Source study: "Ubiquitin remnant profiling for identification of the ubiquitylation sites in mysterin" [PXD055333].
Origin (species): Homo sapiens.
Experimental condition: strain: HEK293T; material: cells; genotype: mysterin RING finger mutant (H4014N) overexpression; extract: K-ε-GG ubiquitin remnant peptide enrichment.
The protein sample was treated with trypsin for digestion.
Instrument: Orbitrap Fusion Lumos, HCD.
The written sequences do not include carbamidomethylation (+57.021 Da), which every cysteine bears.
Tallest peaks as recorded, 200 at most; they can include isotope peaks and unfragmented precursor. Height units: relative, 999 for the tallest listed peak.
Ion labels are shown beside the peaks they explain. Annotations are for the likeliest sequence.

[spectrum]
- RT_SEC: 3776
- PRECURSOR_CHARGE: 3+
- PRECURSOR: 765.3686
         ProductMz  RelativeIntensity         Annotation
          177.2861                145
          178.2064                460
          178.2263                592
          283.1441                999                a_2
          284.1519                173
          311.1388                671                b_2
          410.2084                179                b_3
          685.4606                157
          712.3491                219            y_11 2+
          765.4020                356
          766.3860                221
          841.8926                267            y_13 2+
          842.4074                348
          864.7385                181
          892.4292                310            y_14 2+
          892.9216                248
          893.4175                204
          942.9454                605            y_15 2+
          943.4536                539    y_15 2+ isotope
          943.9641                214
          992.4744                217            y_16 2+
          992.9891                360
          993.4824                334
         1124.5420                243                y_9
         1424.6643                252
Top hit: FYVTTCVGK[GG]SFHTYDVQK, 85%
PTMs: a diglycine remnant of ubiquitin on K9
Monoisotopic mass: 2293.0838 Da
Bond coverage: 6 of 17
Neutral mass: 2293.084 Da
Order not shown by the fragments: F1-Y2, C6-V7, G8-K9, S10-K18